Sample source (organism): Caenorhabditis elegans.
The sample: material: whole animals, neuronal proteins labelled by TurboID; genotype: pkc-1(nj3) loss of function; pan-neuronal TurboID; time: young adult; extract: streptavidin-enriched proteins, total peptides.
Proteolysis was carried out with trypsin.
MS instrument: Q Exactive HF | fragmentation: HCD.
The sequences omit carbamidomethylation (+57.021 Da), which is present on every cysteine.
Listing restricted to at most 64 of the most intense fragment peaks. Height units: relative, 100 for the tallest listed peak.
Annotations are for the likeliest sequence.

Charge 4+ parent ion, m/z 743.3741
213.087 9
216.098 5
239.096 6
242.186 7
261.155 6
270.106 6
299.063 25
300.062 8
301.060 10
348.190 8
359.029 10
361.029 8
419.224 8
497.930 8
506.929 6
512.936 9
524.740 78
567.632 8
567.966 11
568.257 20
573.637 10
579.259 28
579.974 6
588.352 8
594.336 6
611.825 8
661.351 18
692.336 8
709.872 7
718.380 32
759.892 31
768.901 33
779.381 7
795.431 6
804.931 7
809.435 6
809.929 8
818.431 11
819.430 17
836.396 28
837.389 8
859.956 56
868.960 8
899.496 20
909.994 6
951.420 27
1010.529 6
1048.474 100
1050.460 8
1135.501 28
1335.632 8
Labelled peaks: 261.155 y3 +GGK, 348.190 y4 +S, 419.224 y5 +A, 579.259 y6 +C, 692.336 y7 +L, 779.381 y8 +S, 836.396 y9 +G, 951.420 y10 +D, 1048.474 y11 +P, 524.740 y11++, 1135.501 y12 +S, 568.257 y12++, 1335.632 y14 +TV, 242.186 b2 +LK, 594.336 b5 +TNH, 611.825 b11++, 661.351 b12++ +V, 718.380 b13++ +N, 768.901 b14++ +T, 512.936 b14+++, 818.431 b15++ +V, 868.960 b16++ +T, 1010.529 b19++ +VSP, 709.872 b13-NH3++, 759.892 b14-H2O++, 809.435 b15-H2O++, 809.929 b15-NH3++, 859.956 b16-H2O++, 909.994 b17-NH3++, 213.087 int. PD, 216.098 int. TN
Sequence: LKTNHIGHTGYVNTVTVSPDGSLCASGGK, probability 0.99
Chemical formula: C126H204N38O43S
Precursor mass error: +0.3 ppm
Matched intensity: 76%
Bonds covered: 18 of 28
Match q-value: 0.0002
Order taken from the database: L1-K2, T3-H5, I6-Y11, G27-K29